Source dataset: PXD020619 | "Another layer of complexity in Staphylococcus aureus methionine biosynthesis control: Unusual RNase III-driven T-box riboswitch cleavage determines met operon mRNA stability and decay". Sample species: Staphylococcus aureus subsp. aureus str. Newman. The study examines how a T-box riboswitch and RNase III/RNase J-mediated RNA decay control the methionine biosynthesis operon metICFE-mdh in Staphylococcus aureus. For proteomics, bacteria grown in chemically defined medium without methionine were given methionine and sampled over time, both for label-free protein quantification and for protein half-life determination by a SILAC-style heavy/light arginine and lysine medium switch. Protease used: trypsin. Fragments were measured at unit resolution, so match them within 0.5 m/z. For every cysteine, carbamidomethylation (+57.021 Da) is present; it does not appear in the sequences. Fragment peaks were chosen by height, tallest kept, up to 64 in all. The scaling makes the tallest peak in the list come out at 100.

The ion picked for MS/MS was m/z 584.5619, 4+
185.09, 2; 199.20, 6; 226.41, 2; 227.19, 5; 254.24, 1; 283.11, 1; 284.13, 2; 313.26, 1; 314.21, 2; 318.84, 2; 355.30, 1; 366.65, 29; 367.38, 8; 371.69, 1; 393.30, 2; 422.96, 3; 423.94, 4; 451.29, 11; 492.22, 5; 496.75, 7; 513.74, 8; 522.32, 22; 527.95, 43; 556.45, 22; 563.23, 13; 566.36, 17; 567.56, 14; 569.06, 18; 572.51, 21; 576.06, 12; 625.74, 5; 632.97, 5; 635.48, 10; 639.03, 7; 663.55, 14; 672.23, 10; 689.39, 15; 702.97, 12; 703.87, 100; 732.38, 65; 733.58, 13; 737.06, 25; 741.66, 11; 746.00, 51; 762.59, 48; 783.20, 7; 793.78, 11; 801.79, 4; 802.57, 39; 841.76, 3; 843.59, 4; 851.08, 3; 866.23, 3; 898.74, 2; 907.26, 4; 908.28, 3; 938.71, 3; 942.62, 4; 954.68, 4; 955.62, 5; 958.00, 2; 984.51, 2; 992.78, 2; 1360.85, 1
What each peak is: y1 185.09, y2 314.21, y3 451.29, y3^2 226.41, y4 522.32, y5 635.48, y6 732.38, y6^2 366.65, y8 992.78, y8^2 496.75, y10^2 569.06, y11^2 625.74, y17^2 958.00, y19^3 703.87, y20^3 741.66, b2 227.19, b13^2 672.23, b14^2 746.00, b15^2 802.57, b16^2 851.08, b9-H2O 954.68, b9-NH3 955.62, b13-H2O^2 663.55, b14-H2O^2 737.06, b17-H2O^2 898.74, a2 199.20, a4 393.30
Likeliest peptide: IIGHNDK(+8.01)GELNGSFLPLAHER(+10.01) [0.99]
Modified residues: a heavy SILAC label on K7 and a heavy SILAC label on R21
Formula: C90[13C]12H161N25[15N]6O31
Explained intensity: 58%